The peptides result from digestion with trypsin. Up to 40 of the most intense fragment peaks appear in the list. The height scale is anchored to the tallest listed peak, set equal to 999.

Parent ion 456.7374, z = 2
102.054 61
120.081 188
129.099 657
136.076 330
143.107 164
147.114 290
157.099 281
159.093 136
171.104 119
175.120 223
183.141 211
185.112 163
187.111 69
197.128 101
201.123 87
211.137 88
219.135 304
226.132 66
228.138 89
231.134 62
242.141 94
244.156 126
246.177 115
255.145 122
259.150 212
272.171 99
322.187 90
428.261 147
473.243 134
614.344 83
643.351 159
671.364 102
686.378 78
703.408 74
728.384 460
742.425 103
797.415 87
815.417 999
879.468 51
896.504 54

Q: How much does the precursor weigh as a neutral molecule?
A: Evaluating 2 × (m/z − 1.00728) gives 911.460 Da.

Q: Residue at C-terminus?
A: R, that is, arginine.

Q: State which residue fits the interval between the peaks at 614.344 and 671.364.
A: The distance between the peaks is 57.020, which fits the residue mass of glycine (G), 57.021.

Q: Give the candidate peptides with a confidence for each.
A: PSGGWGVPR
Estimated probability: 0.99
Competing matches: none

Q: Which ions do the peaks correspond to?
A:
- 157.10: a2
- 159.09: immonium W
- 175.12: y1
- 255.15: y2-NH3
- 272.17: y2
- 428.26: y4
- 614.34: y5
- 671.36: y6
- 728.38: y7
- 815.42: y8

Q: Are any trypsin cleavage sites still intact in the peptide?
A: No site was missed.

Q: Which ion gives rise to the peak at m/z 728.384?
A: m/z 728.384, ion y7, the last 7 residues (GGWGVPR), charge 1+.